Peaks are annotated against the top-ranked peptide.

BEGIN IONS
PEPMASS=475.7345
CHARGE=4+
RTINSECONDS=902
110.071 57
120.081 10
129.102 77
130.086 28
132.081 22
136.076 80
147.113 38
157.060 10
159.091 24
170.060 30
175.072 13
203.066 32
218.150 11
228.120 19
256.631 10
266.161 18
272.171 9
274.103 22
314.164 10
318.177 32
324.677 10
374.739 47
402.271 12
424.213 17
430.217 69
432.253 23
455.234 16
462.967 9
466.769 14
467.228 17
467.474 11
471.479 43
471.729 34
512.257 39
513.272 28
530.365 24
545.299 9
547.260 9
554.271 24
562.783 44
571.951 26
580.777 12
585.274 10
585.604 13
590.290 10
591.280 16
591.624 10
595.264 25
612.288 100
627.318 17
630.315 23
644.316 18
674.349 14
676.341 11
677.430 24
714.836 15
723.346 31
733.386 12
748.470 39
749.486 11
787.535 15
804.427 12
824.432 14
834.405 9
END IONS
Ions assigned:
mz,ion
147.113,y1
318.177,y3
455.234,y4
228.120,y4 2+
512.257,y5
256.631,y5 2+
430.217,y11 3+
571.951,y15 3+
612.288,b5
562.783,b9 2+
644.316,b10 2+
723.346,b12 2+
547.260,b14 3+
585.274,b15 3+
129.102,y1-H2O
130.086,y1-NH3
595.264,b5-NH3
554.271,b9-NH3 2+
714.836,b12-NH3 2+
471.479,prec-NH3 4+
110.071,immonium H
136.076,immonium Y
159.091,immonium W
471.729,prec-NH3 4+ isotope
585.604,b15 3+ isotope
Ranking:
- WGRPDLRENYTGHGNK [99%]
Mods: none
Elemental formula: C82H122N28O25
Precursor mass error: -2.5 ppm
Backbone bonds with an ion: 9 of 15
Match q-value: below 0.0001
Source protein: Vitamin B12-dependent ribonucleotide reductase (Amuc_1970, B2UNR7)
Location: 165-180
Organism: Akkermansia muciniphila
Neutral mass: 1898.909 Da
Further peaks fit a co-eluting peptide: SDAFKALAK, 2+, precursor 475.77. Ions: b2 203.066, y2 218.150, b3 274.103, y4 402.271, y5 530.365, y6 677.430, b7 733.386, y7 748.470, b8 804.427

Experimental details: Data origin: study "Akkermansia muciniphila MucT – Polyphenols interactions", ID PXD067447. The sample material stems from Akkermansia muciniphila ATCC BAA-835. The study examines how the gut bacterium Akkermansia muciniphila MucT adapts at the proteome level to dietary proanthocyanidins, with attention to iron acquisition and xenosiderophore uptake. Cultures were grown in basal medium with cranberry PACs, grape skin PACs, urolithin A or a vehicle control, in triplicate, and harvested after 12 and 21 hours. Conditions of this sample: strain: MucT (ATCC BAA-835); material: cells; medium: basal medium; treatment: vehicle control; time: 12 h. Proteins were subjected to digestion with trypsin. Recorded with HCD fragmentation (instrument: Orbitrap Exploris 480).